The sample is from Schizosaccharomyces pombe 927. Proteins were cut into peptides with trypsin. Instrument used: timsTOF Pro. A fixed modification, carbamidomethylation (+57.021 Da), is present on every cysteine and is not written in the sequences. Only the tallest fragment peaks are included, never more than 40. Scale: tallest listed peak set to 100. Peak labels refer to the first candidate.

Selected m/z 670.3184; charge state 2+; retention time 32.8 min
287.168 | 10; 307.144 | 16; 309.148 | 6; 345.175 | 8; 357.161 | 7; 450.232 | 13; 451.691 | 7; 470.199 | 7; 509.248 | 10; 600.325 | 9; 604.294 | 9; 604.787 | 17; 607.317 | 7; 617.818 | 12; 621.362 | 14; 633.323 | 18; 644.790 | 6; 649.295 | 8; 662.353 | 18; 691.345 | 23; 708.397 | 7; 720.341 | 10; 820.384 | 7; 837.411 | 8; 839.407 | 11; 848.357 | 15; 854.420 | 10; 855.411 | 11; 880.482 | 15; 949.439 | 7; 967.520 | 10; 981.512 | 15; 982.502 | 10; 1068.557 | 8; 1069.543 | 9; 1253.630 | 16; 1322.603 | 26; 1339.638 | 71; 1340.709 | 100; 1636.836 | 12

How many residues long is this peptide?
The peptide is 11 residues long.

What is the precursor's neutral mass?
Taking the proton mass 1.00728 off the m/z and then multiplying by 2 gives 1338.622 Da.

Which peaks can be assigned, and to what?
307.14 (y(2)), 691.35 (y(6)), 854.42 (y(7)), 982.50 (y(8)), 649.30 (b(5)), 720.34 (b(6)), 604.29 (y(10)-H2O(2+)), 604.79 (y(10)-NH3(2+)), 1339.64 (precursor)

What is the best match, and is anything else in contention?
NQDKYAEIACK (99%)

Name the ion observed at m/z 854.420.
The peak at m/z 854.420 is the ion y(7), which here means the last 7 residues (YAEIACK), charge 1+.

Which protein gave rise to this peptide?
Putative aldehyde dehydrogenase-like protein C21C3 (SPBC21C3.15c, Q9P7K9), residues 63 to 73.